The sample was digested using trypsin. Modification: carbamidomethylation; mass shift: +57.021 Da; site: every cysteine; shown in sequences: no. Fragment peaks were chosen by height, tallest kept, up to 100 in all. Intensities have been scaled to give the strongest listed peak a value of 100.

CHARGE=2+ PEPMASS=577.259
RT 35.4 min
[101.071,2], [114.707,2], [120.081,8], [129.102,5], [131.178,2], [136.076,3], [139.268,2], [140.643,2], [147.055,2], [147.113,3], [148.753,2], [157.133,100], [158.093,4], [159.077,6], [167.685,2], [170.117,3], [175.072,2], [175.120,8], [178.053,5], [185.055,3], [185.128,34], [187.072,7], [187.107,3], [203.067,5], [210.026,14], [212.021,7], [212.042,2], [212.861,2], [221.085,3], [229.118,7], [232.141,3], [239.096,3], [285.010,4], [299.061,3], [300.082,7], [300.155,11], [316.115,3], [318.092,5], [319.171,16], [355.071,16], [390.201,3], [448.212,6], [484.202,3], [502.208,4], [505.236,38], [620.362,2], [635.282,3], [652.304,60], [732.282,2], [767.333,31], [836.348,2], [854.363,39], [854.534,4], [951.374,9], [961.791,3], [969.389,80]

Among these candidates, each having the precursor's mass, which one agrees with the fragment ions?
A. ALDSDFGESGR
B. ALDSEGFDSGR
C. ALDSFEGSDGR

ALDSDFGESGR, option A. b and y ion matches: 12 for A, 8 for B and 7 for C.

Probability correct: 0.99
Fragment ions: 120.081 imm F; 157.133 a2; 158.093 y1-NH3; 159.077 int(GE-CO); 175.072 int(DS-CO); 175.120 y1; 185.055 int(DS-H2O); 185.128 b2; 187.072 int(GE); 203.067 int(DS); 229.118 int(LD); 232.141 y2; 300.082 int(DSD-H2O); 300.155 b3; 318.092 int(DSD); 319.171 y3; 448.212 y4; 484.202 b5-H2O; 502.208 b5; 505.236 y5; 635.282 y6-NH3; 652.304 y6; 767.333 y7; 836.348 y8-H2O; 854.363 y8; 951.374 y9-H2O; 969.389 y9